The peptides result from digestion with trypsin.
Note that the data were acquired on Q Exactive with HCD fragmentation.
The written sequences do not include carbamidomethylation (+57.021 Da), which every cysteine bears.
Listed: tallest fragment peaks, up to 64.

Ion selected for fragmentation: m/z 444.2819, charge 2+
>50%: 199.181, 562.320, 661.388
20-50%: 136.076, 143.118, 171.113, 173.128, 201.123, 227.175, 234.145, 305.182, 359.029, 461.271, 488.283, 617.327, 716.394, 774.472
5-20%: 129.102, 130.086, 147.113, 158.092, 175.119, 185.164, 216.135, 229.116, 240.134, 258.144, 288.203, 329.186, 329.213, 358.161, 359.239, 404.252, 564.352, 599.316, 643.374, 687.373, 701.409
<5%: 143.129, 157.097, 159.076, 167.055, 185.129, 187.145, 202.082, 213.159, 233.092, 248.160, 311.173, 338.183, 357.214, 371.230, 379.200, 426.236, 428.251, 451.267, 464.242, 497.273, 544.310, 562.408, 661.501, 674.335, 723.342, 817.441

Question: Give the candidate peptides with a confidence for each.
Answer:
1. ILVTGVASK, probability 0.99

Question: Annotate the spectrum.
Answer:
  147.113 y1
  234.145 y2
  305.182 y3
  404.252 y4
  461.271 y5
  562.320 y6
  661.388 y7
  774.472 y8
  227.175 b2
  129.102 y1-H2O
  130.086 y1-NH3
  216.135 y2-H2O
  544.310 y6-H2O
  643.374 y7-H2O
  199.181 a2
  143.118 internal VA-CO
  157.097 internal GV
  159.076 internal TG
  171.113 internal VA
  173.128 internal VT-CO
  185.164 internal LV-CO
  201.123 internal VT
  213.159 internal LV
  240.134 internal VTG-H2O
  258.144 internal VTG
  357.214 internal VTGV
  371.230 internal LVTG